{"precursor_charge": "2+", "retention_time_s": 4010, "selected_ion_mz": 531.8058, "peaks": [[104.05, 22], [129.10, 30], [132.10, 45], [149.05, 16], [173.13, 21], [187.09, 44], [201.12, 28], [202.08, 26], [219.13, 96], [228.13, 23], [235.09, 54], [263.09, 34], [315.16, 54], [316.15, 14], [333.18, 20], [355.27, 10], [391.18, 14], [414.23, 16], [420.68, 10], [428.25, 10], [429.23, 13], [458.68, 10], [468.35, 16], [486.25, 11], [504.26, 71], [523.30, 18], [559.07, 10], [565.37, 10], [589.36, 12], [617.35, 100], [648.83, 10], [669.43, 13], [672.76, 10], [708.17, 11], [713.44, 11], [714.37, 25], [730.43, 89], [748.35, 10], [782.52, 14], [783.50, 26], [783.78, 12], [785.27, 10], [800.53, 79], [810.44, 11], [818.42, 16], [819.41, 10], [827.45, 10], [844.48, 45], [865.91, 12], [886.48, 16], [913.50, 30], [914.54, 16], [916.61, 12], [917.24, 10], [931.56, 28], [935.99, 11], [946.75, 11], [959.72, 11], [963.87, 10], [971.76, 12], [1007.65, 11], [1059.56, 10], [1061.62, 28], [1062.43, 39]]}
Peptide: MMKLIINSL (prob. 99%)
Explained intensity: 67%
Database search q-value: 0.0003
Protein match: Endoplasmin (HSP90B1, P14625)
Location: 85-93
Peak assignments: M immonium = 104.05; y1 = 132.10; y2-H2O = 201.12; int NS = 202.08; y2 = 219.13; int IN = 228.13; a2 = 235.09; b2 = 263.09; y3-H2O = 315.16; y3-NH3 = 316.15; y3 = 333.18; int KLI = 355.27; b3 = 391.18; b7-NH3++ = 414.23; y4-H2O = 428.25; y4-NH3 = 429.23; int KLII = 468.35; b4-H2O = 486.25; b4 = 504.26; a5 = 589.36; b5 = 617.35; b6 = 730.43; y7-H2O = 782.52; y7-NH3 = 783.50; y7 = 800.53; b7-NH3 = 827.45; b7 = 844.48; b8-H2O = 913.50; y8-NH3 = 914.54; y8 = 931.56

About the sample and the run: The analysed material came from Homo sapiens. Cells lysed, HLA-I complexes immunoprecipitated with W6/32, peptides acid-eluted, RP-HPLC fractionated (odd/even pools without beta2-microglobulin), label-free LC-MS/MS on Orbitrap Fusion Lumos with de novo sequencing. Recorded for this sample: strain: C8166; material: T cell line cells; treatment: HIV-1 IIIB infection; extract: HLA class I-bound peptides (W6/32 immunoprecipitation). Data were acquired on peptides that had not been treated with a protease. The peptides were measured on Orbitrap Fusion Lumos.